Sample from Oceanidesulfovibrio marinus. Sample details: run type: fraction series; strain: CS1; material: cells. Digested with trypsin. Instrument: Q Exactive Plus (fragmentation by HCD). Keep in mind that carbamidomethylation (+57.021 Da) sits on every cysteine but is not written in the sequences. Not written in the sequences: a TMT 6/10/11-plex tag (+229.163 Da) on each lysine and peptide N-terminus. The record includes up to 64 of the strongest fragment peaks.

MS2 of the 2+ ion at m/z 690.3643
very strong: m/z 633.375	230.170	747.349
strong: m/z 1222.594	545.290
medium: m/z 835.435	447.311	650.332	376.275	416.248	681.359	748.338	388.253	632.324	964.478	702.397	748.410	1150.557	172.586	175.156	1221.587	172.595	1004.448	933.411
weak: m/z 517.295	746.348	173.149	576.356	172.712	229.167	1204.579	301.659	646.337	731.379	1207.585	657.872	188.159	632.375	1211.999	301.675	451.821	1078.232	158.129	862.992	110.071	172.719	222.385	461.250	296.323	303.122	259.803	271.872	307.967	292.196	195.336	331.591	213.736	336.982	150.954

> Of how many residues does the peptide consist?
It contains 8 residues.

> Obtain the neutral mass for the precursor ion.
1378.714 Da; that is (m/z − 1.00728) times 2.

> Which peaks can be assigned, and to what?
mz,ion
376.275,y1+
447.311,y2+
576.356,y3+
633.375,y4+
835.435,y6+
964.478,y7+
416.248,b1+
545.290,b2+
632.324,b3+
747.349,b4+
933.411,b6+
1004.448,b7+
731.379,y5-NH3+
388.253,a1+
517.295,a2+
681.359,parent-H2O++
230.170,intact tag

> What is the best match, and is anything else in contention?
* WESN[+0.9840]GEAK [0.99]

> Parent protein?
Uncharacterized protein (DQK91_11690, A0A6P1ZI58), residues 44 to 51.

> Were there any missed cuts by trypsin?
No missed cleavages.